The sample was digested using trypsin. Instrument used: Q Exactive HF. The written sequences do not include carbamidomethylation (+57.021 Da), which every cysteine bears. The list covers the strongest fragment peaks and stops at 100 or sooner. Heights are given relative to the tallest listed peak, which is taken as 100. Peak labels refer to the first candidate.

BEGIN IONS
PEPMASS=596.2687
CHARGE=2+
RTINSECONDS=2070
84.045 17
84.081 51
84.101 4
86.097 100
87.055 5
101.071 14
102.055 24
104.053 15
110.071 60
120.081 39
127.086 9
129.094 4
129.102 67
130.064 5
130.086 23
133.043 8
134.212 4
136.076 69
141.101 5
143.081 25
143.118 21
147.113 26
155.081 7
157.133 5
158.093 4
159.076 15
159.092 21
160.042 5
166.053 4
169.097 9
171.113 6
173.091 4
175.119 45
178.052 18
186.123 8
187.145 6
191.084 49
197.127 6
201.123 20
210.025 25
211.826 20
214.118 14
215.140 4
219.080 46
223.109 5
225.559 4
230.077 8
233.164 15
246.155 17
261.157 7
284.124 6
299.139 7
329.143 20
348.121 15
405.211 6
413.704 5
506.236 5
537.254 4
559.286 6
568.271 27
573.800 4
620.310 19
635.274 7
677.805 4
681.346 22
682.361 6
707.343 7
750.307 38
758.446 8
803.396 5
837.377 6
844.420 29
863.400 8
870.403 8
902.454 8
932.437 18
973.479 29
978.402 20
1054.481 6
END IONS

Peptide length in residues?
10 amino acid residues.

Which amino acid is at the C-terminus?
Arginine, written R.

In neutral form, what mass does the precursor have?
(m/z − 1.00728) × 2 = 1190.523 Da.

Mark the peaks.
y1 at 175.119; y2 at 246.155; y4 at 506.236; y5 at 635.274; y6 at 750.307; y7 at 863.400; y8 at 978.402; b2 at 214.118; b3 at 329.143; y1-17 at 158.093; a2 at 186.123; imm. E-18 at 84.045; imm. L/I at 86.097; imm. N at 87.055; imm. E at 102.055; imm. M at 104.053

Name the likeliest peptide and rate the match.
VNDIDEMEAR
Confidence in the match: 0.99
Competing matches: none found

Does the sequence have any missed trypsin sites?
None present.

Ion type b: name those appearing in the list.
b2 and b3.

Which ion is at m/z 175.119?
The m/z 175.119 peak is y1, meaning the last residue (R), charge 1+.